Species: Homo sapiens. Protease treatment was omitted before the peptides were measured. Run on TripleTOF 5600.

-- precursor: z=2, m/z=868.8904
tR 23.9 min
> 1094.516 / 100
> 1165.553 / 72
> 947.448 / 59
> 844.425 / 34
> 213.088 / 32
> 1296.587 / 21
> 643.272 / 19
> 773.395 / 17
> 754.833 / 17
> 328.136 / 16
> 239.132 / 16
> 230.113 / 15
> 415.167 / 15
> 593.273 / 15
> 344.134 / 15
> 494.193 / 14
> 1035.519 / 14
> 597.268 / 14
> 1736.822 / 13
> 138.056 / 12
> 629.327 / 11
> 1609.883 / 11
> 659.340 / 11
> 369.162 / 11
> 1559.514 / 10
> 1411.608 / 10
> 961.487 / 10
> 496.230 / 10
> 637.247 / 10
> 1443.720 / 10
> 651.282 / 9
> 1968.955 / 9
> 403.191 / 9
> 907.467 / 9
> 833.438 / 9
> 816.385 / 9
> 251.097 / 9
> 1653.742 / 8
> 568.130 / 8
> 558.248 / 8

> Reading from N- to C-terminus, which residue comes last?
That is aspartate (D).

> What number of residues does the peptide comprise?
15 residues long.

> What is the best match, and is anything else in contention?
LDPDMAFCANIRQQD, 99%

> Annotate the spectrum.
659.340 -> y5; 773.395 -> y6; 844.425 -> y7; 947.448 -> y8; 1094.516 -> y9; 1165.553 -> y10; 1296.587 -> y11; 1411.608 -> y12; 754.833 -> y13²⁺; 643.272 -> b6; 213.088 -> internal DP; 344.134 -> internal PDM; 415.167 -> internal PDMA

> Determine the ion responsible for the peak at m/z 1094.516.
The m/z 1094.516 peak is y9, meaning the last 9 residues (FCANIRQQD), charge 1+.

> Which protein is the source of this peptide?
Procollagen-lysine,2-oxoglutarate 5-dioxygenase 1 (PLOD1, Q02809), residues 477 to 491.

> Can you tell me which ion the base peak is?
The peak at m/z 1094.516 belongs to y9, i.e. the last 9 residues (FCANIRQQD), charge 1+.